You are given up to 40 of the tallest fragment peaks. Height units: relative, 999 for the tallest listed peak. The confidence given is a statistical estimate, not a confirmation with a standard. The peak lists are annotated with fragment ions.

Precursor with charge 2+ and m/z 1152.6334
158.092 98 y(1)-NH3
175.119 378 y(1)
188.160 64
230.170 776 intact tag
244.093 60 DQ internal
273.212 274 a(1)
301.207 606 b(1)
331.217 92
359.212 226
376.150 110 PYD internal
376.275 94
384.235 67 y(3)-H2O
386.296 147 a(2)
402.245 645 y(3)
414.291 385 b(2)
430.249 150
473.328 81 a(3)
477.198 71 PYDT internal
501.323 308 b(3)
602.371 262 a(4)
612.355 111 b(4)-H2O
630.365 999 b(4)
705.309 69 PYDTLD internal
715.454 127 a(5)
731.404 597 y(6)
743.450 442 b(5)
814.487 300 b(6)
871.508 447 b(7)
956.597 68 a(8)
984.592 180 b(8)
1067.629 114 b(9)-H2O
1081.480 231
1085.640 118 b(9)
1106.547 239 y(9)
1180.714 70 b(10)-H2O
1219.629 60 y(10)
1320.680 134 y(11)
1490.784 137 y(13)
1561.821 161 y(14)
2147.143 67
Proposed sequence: [+229.1629]-ALSEIAGITLPYDTLDQVR (confidence 55%); or [+229.1629]-ALSEIAGITLPYDLTDQVR (confidence 45%)

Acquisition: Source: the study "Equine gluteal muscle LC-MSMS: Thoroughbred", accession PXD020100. This one is from Equus caballus. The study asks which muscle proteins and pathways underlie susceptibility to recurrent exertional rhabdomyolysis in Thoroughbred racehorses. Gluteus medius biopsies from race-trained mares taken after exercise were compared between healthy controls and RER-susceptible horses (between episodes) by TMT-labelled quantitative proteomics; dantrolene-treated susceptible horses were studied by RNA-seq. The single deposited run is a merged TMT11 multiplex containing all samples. Experimental condition: strain: Thoroughbred; material: gluteus medius muscle; mixed groups: 5 RER-susceptible and 5 control horses in one TMT11 multiplex. Enzyme used for proteolysis: trypsin. Acquisition was done on Q Exactive HF.